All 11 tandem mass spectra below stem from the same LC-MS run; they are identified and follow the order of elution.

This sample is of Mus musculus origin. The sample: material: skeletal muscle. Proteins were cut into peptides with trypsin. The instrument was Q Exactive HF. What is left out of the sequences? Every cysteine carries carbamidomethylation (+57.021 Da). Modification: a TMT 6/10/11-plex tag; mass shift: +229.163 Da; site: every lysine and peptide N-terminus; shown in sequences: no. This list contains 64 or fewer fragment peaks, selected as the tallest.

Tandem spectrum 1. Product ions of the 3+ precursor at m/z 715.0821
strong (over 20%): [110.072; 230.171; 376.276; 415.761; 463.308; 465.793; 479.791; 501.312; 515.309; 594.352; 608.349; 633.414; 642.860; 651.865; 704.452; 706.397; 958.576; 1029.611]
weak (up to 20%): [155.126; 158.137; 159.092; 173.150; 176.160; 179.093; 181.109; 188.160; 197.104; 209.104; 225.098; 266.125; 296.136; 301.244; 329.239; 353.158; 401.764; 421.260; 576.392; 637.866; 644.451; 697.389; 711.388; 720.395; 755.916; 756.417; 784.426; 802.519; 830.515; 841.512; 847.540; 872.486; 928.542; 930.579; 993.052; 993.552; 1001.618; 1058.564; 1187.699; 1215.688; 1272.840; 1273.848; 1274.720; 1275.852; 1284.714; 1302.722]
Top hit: GKGEQAWSHAGISK (99%)
Source protein: Titin (Ttn, A2ASS6) | Species: Mus musculus
Peak identities:
110.072  immonium H
159.092  immonium W
181.109  internal HA-CO
197.104  internal SH-CO
209.104  internal HA
225.098  internal SH
230.171  intact tag
266.125  internal HAG
296.136  internal SHA
353.158  internal SHAG
376.276  y1
415.761  b4++
421.260  y6++
463.308  y2
479.791  b5++
515.309  b6++
576.392  y3
608.349  b7++
633.414  y4
642.860  b8-H2O++
644.451  b2
651.865  b8++
704.452  y5
711.388  b9-H2O++
720.395  b9++
755.916  b10++
756.417  b10++ M+1
784.426  b11++
802.519  a4
830.515  b4
841.512  y6
928.542  y7
930.579  a5
958.576  b5
1001.618  a6
1029.611  b6
1187.699  a7
1215.688  b7
1274.720  a8
1284.714  b8-H2O
1302.722  b8

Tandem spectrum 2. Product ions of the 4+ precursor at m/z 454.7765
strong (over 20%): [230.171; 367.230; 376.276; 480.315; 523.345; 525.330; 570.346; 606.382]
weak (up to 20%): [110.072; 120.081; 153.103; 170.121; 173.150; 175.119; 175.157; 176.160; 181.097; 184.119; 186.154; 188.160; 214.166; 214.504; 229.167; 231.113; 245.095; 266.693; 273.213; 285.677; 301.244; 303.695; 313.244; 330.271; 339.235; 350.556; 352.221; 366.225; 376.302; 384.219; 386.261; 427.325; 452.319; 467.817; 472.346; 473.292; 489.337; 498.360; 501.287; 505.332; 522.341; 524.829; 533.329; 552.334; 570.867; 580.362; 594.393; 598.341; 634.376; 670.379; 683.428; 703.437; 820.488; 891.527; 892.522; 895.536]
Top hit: HLPKDPM(+15.99)FK (99%)
Peak identities:
110.072  immonium H
120.081  immonium F
184.119  b1++
230.171  intact tag
245.095  internal PM(+15.99)
339.235  a1
350.556  b5+++
352.221  y4-CH4SO++
367.230  b1
376.276  y1
384.219  y4++
452.319  a2
467.817  b4++
473.292  internal KD
480.315  b2
505.332  y2-H2O
523.345  y2
525.330  b5++
570.346  internal PKD
606.382  y3-CH4SO
670.379  y3
683.428  internal LPKD
703.437  y4-CH4SO

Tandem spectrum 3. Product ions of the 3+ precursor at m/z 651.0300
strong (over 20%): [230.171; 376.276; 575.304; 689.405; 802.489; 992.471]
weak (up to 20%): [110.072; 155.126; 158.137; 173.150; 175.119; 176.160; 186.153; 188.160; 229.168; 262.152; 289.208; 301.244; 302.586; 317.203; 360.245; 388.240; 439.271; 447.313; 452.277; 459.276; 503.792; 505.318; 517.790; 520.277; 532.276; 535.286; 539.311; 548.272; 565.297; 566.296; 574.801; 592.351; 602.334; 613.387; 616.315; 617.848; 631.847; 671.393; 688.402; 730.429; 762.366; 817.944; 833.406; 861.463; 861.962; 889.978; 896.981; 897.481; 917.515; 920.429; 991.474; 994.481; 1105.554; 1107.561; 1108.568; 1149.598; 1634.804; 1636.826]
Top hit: SACKEDIPSEK (90%)
Peak identities:
230.171  intact tag
289.208  a1
317.203  b1
360.245  a2
376.276  y1
388.240  b2
505.318  y2
517.790  b5++
520.277  a3
548.272  b3
566.296  b6-H2O++
575.304  b6++
592.351  y3
602.334  internal KED
631.847  b7++
671.393  y4-H2O
689.405  y4
762.366  internal CKED
802.489  y5
817.944  y10++
917.515  y6
1149.598  b6

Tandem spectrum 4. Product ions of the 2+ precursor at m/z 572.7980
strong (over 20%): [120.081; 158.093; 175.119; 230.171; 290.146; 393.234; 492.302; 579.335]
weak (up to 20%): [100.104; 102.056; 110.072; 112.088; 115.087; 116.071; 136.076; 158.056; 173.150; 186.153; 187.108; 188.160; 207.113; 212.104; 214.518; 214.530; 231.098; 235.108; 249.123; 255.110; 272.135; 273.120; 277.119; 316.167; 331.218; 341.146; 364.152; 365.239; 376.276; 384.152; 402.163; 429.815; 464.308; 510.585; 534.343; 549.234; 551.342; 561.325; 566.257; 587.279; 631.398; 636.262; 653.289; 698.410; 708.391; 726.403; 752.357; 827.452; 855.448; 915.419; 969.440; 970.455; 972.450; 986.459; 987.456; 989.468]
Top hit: YVSFEDR (99%)
Source protein: Four and a half LIM domains protein 3 (Fhl3, Q9R059) | Species: Mus musculus
Peak identities:
102.056  immonium E
112.088  immonium R-NH3
120.081  immonium F
136.076  immonium Y
158.093  y1-NH3
175.119  y1
187.108  internal VS
207.113  internal SF-CO
230.171  intact tag
235.108  internal SF
249.123  internal FE-CO
272.135  y2-H2O
273.120  y2-NH3
277.119  internal FE
290.146  y2
364.152  internal SFE
365.239  a1
393.234  b1
402.163  y3-NH3
464.308  a2
492.302  b2
549.234  y4-NH3
551.342  a3
561.325  b3-H2O
566.257  y4
579.335  b3
636.262  y5-NH3
653.289  y5
698.410  a4
708.391  b4-H2O
726.403  b4
752.357  y6
827.452  a5
855.448  b5

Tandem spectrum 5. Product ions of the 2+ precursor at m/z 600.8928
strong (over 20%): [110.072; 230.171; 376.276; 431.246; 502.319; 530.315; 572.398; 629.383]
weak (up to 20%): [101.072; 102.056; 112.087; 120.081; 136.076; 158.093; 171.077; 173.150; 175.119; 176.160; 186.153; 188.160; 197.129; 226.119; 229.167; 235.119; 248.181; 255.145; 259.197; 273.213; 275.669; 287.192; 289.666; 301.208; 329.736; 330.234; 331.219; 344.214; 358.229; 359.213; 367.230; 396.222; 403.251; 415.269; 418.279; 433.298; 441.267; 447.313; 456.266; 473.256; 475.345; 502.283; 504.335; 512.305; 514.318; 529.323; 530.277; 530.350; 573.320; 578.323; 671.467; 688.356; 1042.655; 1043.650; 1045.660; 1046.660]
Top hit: GGSVVPVK (99%)
Source protein: Neutral alpha-glucosidase C (Ganc, Q8BVW0) | Species: Mus musculus
Peak identities:
197.129  internal VP
230.171  intact tag
259.197  a1
287.192  b1
344.214  b2
376.276  y1
403.251  a3
431.246  b3
475.345  y2
502.319  a4
512.305  b4-H2O
530.315  b4
572.398  y3
629.383  b5
671.467  y4

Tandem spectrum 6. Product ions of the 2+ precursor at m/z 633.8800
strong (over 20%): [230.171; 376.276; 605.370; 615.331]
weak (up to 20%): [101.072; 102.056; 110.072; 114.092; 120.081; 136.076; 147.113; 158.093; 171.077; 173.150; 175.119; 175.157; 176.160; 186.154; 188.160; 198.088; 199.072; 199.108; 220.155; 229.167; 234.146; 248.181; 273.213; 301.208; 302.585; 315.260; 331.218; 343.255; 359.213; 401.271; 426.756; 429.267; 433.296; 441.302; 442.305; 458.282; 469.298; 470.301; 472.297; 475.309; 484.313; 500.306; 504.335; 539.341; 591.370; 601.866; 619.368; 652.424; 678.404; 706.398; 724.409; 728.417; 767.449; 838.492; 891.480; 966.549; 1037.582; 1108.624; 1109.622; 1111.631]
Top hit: AQADIYK (99%)
Source protein: NF-kappa-B essential modulator (Ikbkg, O88522) | Species: Mus musculus
Peak identities:
101.072  immonium Q
136.076  immonium Y
230.171  intact tag
273.213  a1
301.208  b1
376.276  y1
401.271  a2
429.267  b2
500.306  b3
539.341  y2
615.331  b4
652.424  y3
728.417  b5
767.449  y4
838.492  y5
891.480  b6
966.549  y6

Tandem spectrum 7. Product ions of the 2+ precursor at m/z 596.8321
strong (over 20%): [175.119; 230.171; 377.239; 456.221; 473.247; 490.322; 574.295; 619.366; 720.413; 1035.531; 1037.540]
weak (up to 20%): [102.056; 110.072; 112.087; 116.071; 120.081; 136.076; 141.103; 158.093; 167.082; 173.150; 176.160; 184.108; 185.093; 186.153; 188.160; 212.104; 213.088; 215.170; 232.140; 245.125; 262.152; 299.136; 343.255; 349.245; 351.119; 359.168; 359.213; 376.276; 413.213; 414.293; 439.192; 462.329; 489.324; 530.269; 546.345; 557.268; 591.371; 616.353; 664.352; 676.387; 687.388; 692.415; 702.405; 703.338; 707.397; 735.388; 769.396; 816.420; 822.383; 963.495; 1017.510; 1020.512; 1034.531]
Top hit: FLETPNSR (99%)
Source protein: Voltage-dependent L-type calcium channel subunit alpha-1S (Cacna1s, Q02789) | Species: Mus musculus
Peak identities:
102.056  immonium E
112.087  immonium R-NH3
120.081  immonium F
158.093  y1-NH3
175.119  y1
184.108  internal PN-CO
212.104  internal PN
230.171  intact tag
245.125  y2-NH3
262.152  y2
299.136  internal PNS
349.245  a1
359.168  y3-NH3
377.239  b1
456.221  y4-NH3
462.329  a2
473.247  y4
490.322  b2
557.268  y5-NH3
574.295  y5
591.371  a3
619.366  b3
692.415  a4
702.405  b4-H2O
703.338  y6
720.413  b4
816.420  y7

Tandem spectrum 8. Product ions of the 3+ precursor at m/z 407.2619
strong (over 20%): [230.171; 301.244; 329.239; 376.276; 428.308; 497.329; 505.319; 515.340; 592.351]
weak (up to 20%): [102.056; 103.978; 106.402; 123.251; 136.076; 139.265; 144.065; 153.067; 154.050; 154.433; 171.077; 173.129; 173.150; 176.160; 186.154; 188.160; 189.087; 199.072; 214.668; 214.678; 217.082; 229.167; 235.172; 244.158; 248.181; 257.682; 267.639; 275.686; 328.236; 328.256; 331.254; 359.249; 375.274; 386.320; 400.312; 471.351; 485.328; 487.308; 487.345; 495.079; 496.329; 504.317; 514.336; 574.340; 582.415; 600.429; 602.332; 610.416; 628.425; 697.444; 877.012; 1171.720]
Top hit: VVSLSEK (99%)
Source protein: Calsequestrin-2 (Casq2, O09161) | Species: Mus musculus
Peak identities:
102.056  immonium E
189.087  internal SE-CO
199.072  internal SE-H2O
217.082  internal SE
230.171  intact tag
244.158  y2-H2O++
301.244  a1
329.239  b1
359.249  y1-NH3
376.276  y1
400.312  a2
428.308  b2
487.308  y2-H2O
487.345  a3
497.329  b3-H2O
505.319  y2
515.340  b3
574.340  y3-H2O
592.351  y3
600.429  a4
610.416  b4-H2O
628.425  b4
697.444  b5-H2O

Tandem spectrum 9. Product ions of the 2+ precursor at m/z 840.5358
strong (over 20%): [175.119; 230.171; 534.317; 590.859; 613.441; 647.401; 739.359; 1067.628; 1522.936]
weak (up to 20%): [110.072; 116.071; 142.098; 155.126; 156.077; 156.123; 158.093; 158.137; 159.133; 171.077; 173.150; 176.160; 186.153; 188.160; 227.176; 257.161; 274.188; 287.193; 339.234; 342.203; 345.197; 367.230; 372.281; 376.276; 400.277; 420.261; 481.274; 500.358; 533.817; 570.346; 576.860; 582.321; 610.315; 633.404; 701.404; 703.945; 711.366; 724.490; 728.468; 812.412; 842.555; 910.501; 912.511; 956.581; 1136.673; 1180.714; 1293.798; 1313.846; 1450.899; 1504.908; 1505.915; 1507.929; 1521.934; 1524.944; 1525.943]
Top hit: HKDIDILIVR (99%)
Source protein: Isocitrate dehydrogenase [NAD] subunit gamma 1, mitochondrial (Idh3g, P70404) | Species: Mus musculus
Peak identities:
110.072  immonium H
158.093  y1-NH3
175.119  y1
227.176  internal IL
230.171  intact tag
257.161  y2-NH3
274.188  y2
339.234  a1
342.203  internal IDI
367.230  b1
500.358  y4
534.317  b5++
590.859  b6++
613.441  y5
647.401  b7++
701.404  internal KDID
703.945  b8++
724.490  b2
728.468  y6
956.581  y8
1067.628  b5
1180.714  b6
1293.798  b7
1313.846  y9

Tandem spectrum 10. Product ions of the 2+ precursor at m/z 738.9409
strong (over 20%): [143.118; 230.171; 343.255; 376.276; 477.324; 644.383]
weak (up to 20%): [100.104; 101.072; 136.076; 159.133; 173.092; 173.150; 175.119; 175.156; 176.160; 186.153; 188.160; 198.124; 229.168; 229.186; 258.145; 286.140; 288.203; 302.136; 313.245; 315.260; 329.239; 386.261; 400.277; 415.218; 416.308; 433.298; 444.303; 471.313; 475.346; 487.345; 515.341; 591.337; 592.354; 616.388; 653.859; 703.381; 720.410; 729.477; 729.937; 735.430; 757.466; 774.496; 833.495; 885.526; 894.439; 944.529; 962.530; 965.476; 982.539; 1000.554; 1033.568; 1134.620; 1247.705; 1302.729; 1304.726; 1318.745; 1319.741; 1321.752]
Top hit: LTAELQDTK (99%)
Source protein: Unconventional myosin-XVIIIa (Myo18a, Q9JMH9) | Species: Mus musculus
Peak identities:
101.072  immonium Q
173.092  internal TA
230.171  intact tag
302.136  internal TAE
315.260  a1
343.255  b1
376.276  y1
415.218  internal TAEL
416.308  a2
444.303  b2
477.324  y2
487.345  a3
515.341  b3
592.354  y3
616.388  a4
644.383  b4
703.381  y4-NH3
720.410  y4
729.477  a5
729.937  precursor-H2O++
757.466  b5
833.495  y5
885.526  b6
944.529  y6-H2O
962.530  y6
982.539  b7-H2O
1000.554  b7
1033.568  y7
1134.620  y8

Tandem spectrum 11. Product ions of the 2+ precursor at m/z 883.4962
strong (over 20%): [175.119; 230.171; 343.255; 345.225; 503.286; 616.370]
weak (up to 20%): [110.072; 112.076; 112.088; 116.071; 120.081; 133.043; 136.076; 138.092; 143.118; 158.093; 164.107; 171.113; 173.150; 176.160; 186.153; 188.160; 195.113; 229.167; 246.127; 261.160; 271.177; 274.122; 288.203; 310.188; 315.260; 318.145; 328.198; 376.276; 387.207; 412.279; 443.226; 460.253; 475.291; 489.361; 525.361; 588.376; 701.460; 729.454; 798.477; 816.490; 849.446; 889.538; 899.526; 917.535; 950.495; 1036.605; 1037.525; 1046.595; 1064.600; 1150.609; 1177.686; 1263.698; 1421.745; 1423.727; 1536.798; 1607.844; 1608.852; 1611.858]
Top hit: LCLISTFLEDGIR (99%)
Source protein: Surfeit locus protein 4 (Surf4, Q64310) | Species: Mus musculus
Peak identities:
112.088  immonium R-NH3
120.081  immonium F
133.043  immonium C(cam)
143.118  internal GI-CO
158.093  y1-NH3
171.113  internal GI
175.119  y1
230.171  intact tag
246.127  internal CL-CO
261.160  internal FL
271.177  y2-NH3
274.122  internal CL
288.203  y2
315.260  a1
328.198  y3-NH3
343.255  b1
345.225  y3
387.207  internal CLI
443.226  y4-NH3
460.253  y4
475.291  a2
503.286  b2
588.376  a3
616.370  b3
701.460  a4
729.454  b4
798.477  b5-H2O
816.490  b5
849.446  y7
889.538  a6
899.526  b6-H2O
917.535  b6
950.495  y8
1036.605  a7
1037.525  y9
1046.595  b7-H2O
1064.600  b7
1150.609  y10
1177.686  b8
1263.698  y11
1421.745  b10
1423.727  y12